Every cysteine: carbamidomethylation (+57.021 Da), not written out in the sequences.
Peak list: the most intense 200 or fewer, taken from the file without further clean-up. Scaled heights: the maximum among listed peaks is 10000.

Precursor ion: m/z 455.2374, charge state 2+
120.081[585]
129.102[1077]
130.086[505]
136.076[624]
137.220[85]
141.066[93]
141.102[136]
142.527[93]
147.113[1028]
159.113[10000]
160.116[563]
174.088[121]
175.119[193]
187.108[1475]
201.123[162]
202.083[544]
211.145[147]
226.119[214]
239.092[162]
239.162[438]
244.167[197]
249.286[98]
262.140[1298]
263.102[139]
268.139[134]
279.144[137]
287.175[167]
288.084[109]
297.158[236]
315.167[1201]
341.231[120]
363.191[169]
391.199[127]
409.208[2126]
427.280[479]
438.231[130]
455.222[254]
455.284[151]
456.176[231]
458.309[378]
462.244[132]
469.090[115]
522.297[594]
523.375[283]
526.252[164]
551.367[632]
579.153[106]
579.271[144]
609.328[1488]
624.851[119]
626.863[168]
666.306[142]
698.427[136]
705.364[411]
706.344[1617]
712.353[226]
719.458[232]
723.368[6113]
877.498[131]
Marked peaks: y1 +K 147.113 | y2 +D 262.140 | y3 +F 409.208 | y4 +L 522.297 | y5 +S 609.328 | y6 +N 723.368 | b2 +SV 187.108 | y1-18 129.102 | y1-17 130.086 | y3-18 391.199 | y6-18 705.364 | y6-17 706.344 | a2 159.113 | int. NS-28 174.088 | int. SL 201.123 | int. NS 202.083 | int. FD 263.102 | int. NSL-18 297.158 | int. NSL 315.167 | Imm-F 120.081 | a2 13C 160.116
Suggested sequence: SVNSLFDK, almost certain, 99%
Chemical formula: C40H64N10O14
Error: -0.1 ppm
Share of listed intensity explained: 80%
Backbone bonds with an ion: 6 of 7
Protein match: Tetraspanin (LOC113506671, A0A7E5WXS0)
Location: 116-123
Organism: Trichoplusia ni
Order not fixed by the main ion series: S1-V2

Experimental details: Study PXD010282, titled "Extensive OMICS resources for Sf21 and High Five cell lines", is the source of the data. Species listed for the study: Spodoptera frugiperda and Trichoplusia ni. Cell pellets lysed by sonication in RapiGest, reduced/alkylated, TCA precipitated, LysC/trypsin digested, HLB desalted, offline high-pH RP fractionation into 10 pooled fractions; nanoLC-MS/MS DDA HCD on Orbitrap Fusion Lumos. Experimental condition: strain: High Five; material: cells; extract: tryptic peptides, high pH reversed-phase prefractionated; method: MaxQuant Andromeda peak list, HCD FTMS. The peptides come from proteins digested with trypsin. Fragments with a clear isotope pattern were recalculated as singly charged ions.